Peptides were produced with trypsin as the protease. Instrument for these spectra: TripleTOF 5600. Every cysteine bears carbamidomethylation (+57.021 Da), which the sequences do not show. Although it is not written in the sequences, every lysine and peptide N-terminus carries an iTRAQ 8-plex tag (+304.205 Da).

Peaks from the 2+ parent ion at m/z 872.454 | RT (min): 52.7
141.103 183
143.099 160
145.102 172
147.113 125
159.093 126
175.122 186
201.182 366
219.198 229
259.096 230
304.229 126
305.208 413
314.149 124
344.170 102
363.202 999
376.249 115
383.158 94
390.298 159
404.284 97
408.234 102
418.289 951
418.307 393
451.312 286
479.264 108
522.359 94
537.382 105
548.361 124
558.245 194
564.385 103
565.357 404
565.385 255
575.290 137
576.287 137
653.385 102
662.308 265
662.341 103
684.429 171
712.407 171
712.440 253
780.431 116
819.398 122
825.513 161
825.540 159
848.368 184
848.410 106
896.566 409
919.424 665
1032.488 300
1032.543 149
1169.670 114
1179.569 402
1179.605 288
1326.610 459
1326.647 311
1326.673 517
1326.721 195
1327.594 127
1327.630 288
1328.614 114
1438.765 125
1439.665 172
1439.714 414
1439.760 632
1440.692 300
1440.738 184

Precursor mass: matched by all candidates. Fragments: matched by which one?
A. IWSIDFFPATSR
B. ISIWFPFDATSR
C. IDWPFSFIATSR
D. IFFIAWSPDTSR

D

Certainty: almost certain, 99%
Ions assigned: 175.122 is y(1) +R, 363.202 is y(3) +TS, 575.290 is y(5) +PD, 662.308 is y(6) +S, 848.410 is y(7) +W, 919.424 is y(8) +A, 1032.488 is y(9) +I, 1179.569 is y(10) +F, 1326.647 is y(11) +F, 418.289 is b(1) +I, 565.357 is b(2) +F, 712.440 is b(3) +F, 825.513 is b(4) +I, 896.566 is b(5) +A, 1169.670 is b(7) +WS, 558.245 is y(5)-NH3, 390.298 is a(1), 537.382 is a(2), 684.429 is a(3), 408.234 is internal FFI, 479.264 is internal FFIA, 159.093 is imm(W), 305.208 is whole tag